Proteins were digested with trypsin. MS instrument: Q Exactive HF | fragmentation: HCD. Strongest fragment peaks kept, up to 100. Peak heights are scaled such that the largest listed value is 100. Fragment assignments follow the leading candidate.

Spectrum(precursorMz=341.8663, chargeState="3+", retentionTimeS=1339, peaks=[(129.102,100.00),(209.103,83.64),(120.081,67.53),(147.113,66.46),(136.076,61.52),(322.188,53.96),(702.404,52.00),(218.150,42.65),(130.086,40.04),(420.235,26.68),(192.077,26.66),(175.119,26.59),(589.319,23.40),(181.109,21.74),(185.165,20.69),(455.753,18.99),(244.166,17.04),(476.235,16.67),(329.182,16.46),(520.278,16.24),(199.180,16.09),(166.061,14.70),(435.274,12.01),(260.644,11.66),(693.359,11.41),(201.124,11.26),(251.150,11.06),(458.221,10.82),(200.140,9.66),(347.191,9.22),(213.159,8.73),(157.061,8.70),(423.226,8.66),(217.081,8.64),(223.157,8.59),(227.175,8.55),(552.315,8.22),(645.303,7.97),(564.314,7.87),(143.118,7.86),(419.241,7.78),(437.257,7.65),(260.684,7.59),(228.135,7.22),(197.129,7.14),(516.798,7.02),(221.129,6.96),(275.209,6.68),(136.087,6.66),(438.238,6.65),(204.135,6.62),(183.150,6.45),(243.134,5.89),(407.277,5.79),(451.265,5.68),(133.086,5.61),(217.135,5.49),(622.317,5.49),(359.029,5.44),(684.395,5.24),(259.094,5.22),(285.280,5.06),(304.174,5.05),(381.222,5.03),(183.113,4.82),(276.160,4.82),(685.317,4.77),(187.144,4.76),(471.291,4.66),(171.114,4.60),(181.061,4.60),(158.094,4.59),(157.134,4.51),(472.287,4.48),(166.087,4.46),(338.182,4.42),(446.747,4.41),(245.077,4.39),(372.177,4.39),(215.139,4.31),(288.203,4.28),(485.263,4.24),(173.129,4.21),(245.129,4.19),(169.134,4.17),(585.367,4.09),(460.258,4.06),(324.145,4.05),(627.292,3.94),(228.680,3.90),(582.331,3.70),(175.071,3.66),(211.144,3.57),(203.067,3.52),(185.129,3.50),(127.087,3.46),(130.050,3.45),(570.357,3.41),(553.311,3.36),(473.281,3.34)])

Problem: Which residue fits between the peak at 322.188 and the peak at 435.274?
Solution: The residue matching the gap of 113.086 is leucine or isoleucine (L/I), residue mass 113.084.

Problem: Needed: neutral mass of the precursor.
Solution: M = (m/z − 1.00728) × 3 = 1022.577 Da.

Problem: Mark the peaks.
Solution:
  129.10 y1-H2O
  130.09 y1-NH3
  147.11 y1
  157.13 a2
  185.13 b2
  200.14 y2-H2O
  201.12 y2-NH3
  218.15 y2
  304.17 b3-H2O
  322.19 b3
  329.18 y3-H2O
  347.19 y3
  372.18 int LEE
  407.28 a4
  420.24 y7 2+
  435.27 b4
  446.75 y8-H2O 2+
  455.75 y8 2+
  458.22 y4-H2O
  476.24 y4
  485.26 int LLEE
  589.32 y5
  684.40 y6-H2O
  702.40 y6

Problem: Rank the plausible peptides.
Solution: IAHLLEEAK [0.99]